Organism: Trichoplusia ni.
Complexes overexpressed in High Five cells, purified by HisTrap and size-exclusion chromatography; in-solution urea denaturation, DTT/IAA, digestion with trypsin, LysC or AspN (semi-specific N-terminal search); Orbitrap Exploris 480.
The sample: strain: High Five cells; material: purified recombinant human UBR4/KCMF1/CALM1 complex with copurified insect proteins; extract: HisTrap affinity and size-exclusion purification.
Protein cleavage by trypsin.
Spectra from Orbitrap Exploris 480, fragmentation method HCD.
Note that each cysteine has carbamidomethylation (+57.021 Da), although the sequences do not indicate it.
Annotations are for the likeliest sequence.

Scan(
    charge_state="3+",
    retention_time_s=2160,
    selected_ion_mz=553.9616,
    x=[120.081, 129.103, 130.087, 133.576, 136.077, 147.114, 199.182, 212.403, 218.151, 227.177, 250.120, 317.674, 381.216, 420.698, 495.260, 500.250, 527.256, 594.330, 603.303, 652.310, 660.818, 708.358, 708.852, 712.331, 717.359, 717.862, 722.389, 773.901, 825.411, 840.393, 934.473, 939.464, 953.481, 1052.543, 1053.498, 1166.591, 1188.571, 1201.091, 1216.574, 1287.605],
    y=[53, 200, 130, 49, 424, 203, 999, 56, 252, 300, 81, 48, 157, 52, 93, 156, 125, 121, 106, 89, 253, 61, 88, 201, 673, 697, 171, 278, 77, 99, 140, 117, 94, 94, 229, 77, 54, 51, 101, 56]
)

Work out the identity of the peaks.
y1-H2O: 129.10
y1-NH3: 130.09
immonium Y: 136.08
y1: 147.11
a2: 199.18
y2: 218.15
b2: 227.18
y3: 381.22
y4: 495.26
int(IDRD): 500.25
y5: 594.33
y11++: 603.30
y12-NH3++: 652.31
y12++: 660.82
y13-H2O++: 708.36
y13-NH3++: 708.85
y13++: 717.36
y13++ M+1: 717.86
y7: 722.39
y14++: 773.90
y9: 934.47
y11-NH3: 1188.57

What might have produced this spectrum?
LLIDRDPDGAVNYAK
Confidence: almost certain

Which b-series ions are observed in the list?
b2.

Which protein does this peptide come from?
DNA polymerase (LOC113504395, A0A7E5WQL6), residues 833 to 847.

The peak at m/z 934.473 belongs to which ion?
The peak at m/z 934.473 is y9: the last 9 residues (PDGAVNYAK), charge 1+.

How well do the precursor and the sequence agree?
Calculation gives m/z 553.9615, hence an error of +0.1 ppm.